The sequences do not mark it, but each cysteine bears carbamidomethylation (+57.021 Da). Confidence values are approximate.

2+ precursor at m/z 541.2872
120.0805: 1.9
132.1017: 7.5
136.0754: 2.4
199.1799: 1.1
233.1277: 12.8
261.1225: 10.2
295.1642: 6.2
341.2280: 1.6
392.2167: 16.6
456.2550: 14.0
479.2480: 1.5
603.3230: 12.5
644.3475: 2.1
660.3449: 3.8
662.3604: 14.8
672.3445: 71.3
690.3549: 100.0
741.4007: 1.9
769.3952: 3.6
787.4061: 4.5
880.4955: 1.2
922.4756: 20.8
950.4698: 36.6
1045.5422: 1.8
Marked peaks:
imm. F	120.0805
y1	132.1017
imm. Y	136.0754
int PY-CO	233.1277
int PY	261.1225
y2	295.1642
b3	341.2280
y3	392.2167
b4	456.2550
y4	479.2480
b5	603.3230
a6	662.3604
b6-H2O	672.3445
b6	690.3549
b7-H2O	769.3952
b7	787.4061
a8	922.4756
b8	950.4698
Interpretation: RAIDFSPYL
Confidence: 99%
Modifications: none
Molecular formula: C51H76N12O14
Monoisotopic mass: 1080.5604 Da
Mass error: -0.5 ppm
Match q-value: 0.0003
Protein: CCAAT/enhancer-binding protein beta (CEBPB, P17676)

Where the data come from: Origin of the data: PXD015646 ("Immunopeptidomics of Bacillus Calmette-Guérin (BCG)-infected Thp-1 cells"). The sample: organism: Homo sapiens infected with Mycobacterium bovis BCG; strain: THP-1; material: macrophage-like cells (PMA-differentiated); treatment: infection with BCG-GFP; extract: HLA class I-bound peptides (W6/32 immunoprecipitation); fraction: pooled odd HPLC fractions. Digestion protocol: none (no protease). Instrument | Orbitrap Fusion Lumos.